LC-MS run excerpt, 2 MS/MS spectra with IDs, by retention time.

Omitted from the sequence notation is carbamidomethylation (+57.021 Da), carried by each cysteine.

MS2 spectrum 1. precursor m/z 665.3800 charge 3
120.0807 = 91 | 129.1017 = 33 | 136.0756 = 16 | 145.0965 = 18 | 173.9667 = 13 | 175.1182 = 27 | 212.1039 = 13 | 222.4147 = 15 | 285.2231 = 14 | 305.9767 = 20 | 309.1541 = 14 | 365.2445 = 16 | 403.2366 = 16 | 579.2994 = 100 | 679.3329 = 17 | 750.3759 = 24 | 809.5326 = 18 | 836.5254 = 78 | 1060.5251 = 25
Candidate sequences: {"TAVLRVPVPPNVAFELDR at M+1": 0.90}
Species: Homo sapiens
Explained peaks: 579.30 [y10 2+]; 120.08 [Imm-F]; 836.53 [b8]; 175.12 [y1]; 1060.53 [y9]; 750.38 [y6]; 145.10 [a2]; 679.33 [y5]; 403.24 [y3]; 309.15 [PPN internal]; 212.10 [PN internal]

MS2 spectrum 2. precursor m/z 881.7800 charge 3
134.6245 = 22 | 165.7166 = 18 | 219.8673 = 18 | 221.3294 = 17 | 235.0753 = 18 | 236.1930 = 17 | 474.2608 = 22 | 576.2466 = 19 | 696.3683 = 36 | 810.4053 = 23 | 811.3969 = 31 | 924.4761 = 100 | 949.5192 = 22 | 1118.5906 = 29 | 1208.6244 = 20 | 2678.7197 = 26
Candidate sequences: {"SM[Oxidation]TASLSDARDALVNAVIDSLSAYR at M+1": 0.90}
Species: Homo sapiens
Explained peaks: 924.48 [y8]; 696.37 [y6]; 811.40 [y7]; 1118.59 [y21 2+]; 1208.62 [y11]; 576.25 [b11 2+]; 235.08 [b2]

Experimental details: The sample was obtained from Homo sapiens. The study asks whether proteolytic degradation of podocyte cytoskeletal proteins in kidneys donated after brain death relates to post-transplant graft dysfunction. Pooled donor kidney biopsies from suboptimal and good outcome groups were separated by SDS-PAGE, and gel lanes were cut into slices for protein topography and migration analysis (PROTOMAP). Each pool was run in two aliquot lanes. Recorded for this sample: run type: fraction series; material: kidney cortex biopsy, pooled; fraction: gel slice 07. The enzyme used for digestion was trypsin. Instrument used: Q Exactive HF.